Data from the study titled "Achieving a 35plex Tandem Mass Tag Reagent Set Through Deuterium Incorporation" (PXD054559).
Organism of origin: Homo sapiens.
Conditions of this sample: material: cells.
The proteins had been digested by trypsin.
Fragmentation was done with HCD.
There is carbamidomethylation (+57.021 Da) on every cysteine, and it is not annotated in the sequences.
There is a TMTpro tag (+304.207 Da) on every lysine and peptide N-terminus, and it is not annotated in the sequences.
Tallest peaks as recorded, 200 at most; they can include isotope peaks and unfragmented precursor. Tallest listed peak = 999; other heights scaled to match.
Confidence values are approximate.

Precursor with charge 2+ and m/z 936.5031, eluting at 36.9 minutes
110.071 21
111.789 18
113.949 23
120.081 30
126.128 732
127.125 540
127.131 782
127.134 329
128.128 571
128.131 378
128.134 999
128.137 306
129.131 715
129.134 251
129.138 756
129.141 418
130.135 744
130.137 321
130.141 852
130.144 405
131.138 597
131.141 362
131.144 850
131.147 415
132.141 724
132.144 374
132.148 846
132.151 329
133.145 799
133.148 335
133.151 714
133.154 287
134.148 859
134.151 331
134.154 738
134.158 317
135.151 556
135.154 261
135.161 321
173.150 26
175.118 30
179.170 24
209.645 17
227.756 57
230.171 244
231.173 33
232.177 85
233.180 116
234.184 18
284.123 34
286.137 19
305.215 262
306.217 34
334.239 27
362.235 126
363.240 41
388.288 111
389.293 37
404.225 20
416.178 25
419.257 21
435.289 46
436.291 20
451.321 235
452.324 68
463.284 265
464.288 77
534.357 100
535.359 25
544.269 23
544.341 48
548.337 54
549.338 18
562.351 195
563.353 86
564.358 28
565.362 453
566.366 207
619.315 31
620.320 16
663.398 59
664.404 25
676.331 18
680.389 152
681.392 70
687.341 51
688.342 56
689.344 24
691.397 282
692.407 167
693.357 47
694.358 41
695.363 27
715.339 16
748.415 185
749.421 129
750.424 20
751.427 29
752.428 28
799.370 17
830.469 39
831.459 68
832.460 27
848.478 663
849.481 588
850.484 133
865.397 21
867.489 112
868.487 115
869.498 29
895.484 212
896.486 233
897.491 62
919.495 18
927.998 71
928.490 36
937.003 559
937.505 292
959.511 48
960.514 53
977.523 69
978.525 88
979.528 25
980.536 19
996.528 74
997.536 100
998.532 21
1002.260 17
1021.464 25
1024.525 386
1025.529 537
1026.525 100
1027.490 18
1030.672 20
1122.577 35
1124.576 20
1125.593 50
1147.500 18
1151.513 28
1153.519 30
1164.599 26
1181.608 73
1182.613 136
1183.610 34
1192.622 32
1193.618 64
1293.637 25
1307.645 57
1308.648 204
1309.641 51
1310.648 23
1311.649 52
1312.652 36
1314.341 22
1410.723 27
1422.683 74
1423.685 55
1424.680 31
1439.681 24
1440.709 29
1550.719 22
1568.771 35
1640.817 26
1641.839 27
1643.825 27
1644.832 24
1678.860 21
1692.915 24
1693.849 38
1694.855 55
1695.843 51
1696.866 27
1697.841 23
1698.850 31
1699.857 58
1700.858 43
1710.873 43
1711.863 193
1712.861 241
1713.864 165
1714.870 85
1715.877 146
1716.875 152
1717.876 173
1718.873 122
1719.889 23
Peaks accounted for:
tag reporter 128.134
tag reporter 134.148
tag reporter 130.141
tag reporter 131.144
tag reporter 132.148
tag reporter 133.145
tag reporter 127.131
tag reporter 129.138
tag reporter 130.135
tag reporter 134.154
tag reporter 126.128
tag reporter 132.141
tag reporter 129.131
tag reporter 133.151
y5 848.478
tag reporter 131.138
y5 isotope 849.481
tag reporter 128.128
tag reporter 135.151
tag reporter 127.125
y2 565.362
tag reporter 129.141
tag reporter 131.147
tag reporter 130.144
b7 1024.525
tag reporter 128.131
tag reporter 132.144
tag reporter 131.141
tag reporter 133.148
tag reporter 134.151
tag reporter 127.134
tag reporter 132.151
tag reporter 130.137
tag reporter 135.161
tag reporter 134.158
tag reporter 128.137
tag reporter 133.154
b4 691.397
b2 463.284
whole tag 305.215
tag reporter 135.154
tag reporter 129.134
y1 451.321
b6 isotope 896.486
b6 895.484
y2 isotope 566.366
b3 562.351
b5 748.415
b4 isotope 692.407
y3 680.389
y5 2nd isotope 850.484
b5 isotope 749.421
b1 362.235
a6 isotope 868.487
a6 867.489
a3 534.357
b3 isotope 563.353
b2 isotope 464.288
a7 996.528
y8 1181.608
y3 isotope 681.392
y6 977.523
y1 isotope 452.324
y5-17 831.459
b6 2nd isotope 897.491
a4 663.398
b10 1307.645
y2-17 548.337
y6-18 isotope 960.514
y6-18 959.511
b3-18 544.341
a2 435.289
b1 isotope 363.240
y5-18 830.469
whole tag isotope 306.217
internal PAD 284.123
b9 1192.622
immonium F 120.081
y4 751.427
a6 2nd isotope 869.498
b3 2nd isotope 564.358
y4 isotope 752.428
a1 334.239
y5-17 isotope 832.460
a3 isotope 535.359
y9-17 1293.637
a4 isotope 664.404
b5 2nd isotope 750.424
a2 isotope 436.291
internal VEG 286.137
y2-17 isotope 549.338
Peptide: GTVEGFEPADNK
How sure: high
Other candidates: nothing close
Calculated mass: 1870.9922 Da
Backbone bonds with an ion: 11 of 11
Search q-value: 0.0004
Source protein: Signal recognition particle 14 kDa protein (SRP14, P37108)
Taxon: Homo sapiens
Order not fixed by the main ion series: none